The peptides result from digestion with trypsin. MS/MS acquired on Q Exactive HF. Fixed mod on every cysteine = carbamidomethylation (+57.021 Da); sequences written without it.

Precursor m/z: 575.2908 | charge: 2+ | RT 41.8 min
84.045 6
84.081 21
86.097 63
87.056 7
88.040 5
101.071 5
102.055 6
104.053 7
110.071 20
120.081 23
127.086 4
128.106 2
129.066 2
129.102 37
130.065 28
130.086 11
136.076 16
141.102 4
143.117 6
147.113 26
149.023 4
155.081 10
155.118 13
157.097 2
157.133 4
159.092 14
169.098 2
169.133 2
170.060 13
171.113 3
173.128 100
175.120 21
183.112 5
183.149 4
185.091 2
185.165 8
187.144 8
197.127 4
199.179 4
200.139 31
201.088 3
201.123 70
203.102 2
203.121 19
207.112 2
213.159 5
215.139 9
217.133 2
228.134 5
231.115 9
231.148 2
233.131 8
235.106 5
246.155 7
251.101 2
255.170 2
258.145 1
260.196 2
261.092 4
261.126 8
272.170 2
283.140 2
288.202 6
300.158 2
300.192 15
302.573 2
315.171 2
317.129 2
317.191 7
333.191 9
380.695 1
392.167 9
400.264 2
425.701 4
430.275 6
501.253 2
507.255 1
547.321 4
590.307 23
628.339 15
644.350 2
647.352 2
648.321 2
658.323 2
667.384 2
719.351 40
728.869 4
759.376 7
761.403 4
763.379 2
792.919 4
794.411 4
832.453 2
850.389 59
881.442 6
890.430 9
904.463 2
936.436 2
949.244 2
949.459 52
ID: SIVMECLAAR
Posterior probability: 0.99
Modified residues: only the fixed ones | Monoisotopic mass: 1148.5682 Da | Precursor mass error: -1.0 ppm | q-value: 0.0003 | Order taken from the database: S1-I2
Marked peaks: 84.045 [Imm-E-H2O], 86.097 [Imm-L/I], 102.055 [Imm-E], 104.053 [Imm-M], 173.128 [a2+], 175.120 [y1+], 183.112 [b2-H2O+], 185.165 [int(IV-CO)], 201.123 [b2+], 203.121 [int(VM-CO)], 213.159 [int(IV)], 231.115 [int(VM)], 246.155 [y2+], 261.092 [int(ME)], 300.192 [b3+], 317.191 [y3+], 425.701 [y7++], 430.275 [y4+], 590.307 [y5+], 719.351 [y6+], 850.389 [y7+], 949.459 [y8+]